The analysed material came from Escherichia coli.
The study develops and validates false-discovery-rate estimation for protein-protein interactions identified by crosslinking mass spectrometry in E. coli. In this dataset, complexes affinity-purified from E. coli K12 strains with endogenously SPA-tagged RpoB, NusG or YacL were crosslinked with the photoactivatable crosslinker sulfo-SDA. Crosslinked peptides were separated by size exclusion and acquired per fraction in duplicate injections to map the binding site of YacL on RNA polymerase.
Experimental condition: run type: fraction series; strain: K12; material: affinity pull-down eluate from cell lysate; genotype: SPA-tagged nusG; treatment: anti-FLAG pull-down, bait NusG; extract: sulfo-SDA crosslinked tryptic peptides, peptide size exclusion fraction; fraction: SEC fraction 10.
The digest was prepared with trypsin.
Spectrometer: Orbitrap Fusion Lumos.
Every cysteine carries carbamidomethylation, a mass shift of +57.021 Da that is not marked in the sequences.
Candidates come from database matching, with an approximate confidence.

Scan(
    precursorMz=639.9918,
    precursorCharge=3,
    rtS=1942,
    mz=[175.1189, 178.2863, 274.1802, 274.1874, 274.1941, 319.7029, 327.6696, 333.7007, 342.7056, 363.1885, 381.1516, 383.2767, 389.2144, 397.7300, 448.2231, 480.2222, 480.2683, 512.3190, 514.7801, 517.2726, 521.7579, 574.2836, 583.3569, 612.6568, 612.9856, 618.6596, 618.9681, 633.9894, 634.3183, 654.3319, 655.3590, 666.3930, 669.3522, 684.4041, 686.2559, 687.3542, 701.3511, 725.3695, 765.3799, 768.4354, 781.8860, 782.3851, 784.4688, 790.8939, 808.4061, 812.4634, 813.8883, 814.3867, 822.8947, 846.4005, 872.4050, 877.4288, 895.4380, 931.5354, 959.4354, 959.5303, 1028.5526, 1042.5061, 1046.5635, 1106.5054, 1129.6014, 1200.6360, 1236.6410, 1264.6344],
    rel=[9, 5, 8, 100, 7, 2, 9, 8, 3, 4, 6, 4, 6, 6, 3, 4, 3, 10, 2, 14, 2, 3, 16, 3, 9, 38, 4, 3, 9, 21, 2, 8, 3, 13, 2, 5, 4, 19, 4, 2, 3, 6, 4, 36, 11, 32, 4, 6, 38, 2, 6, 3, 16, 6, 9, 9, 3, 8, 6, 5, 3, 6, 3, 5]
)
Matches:
- RLIEATQFSM(+15.99)AHQDVR (confidence 99%)
Modified residues: oxidation on M10
Monoisotopic mass: 1916.9527 Da
Mass error: +0.5 ppm
Matched intensity: 82%
Bond coverage: 13 of 15
Organism: Escherichia coli
Precursor neutral mass: 1916.954 Da
Order taken from the database: R1-I3
Assigned peaks:
274.1874,y2
618.6596,p-CH4SO+++
822.8947,b14++
812.4634,b7
654.3319,y5
725.3695,y6
583.3569,b5
895.4380,y8-CH4SO
517.2726,y4
684.4041,b6
808.4061,y7-CH4SO
512.3190,b4
959.4354,y8
959.5303,b8
175.1189,y1
327.6696,y5++
634.3183,p-NH3+++
666.3930,b6-H2O
333.7007,b6-H2O++
1042.5061,y9-CH4SO
814.3867,b14-NH3++
389.2144,y3
381.1516,int HQD
872.4050,y7
931.5354,a8
1200.6360,b11-CH4SO
1046.5635,b9
397.7300,b7-H2O++
1106.5054,y9
1264.6344,b11
784.4688,a7
383.2767,b3
363.1885,y6++
765.3799,b13++
701.3511,b12++
813.8883,b14-H2O++
480.2222,y8++
448.2231,y8-CH4SO++
1028.5526,b9-H2O
342.7056,b6++
1129.6014,b10-CH4SO
1236.6410,a11
633.9894,p-H2O+++
480.2683,b8++
514.7801,b9-H2O++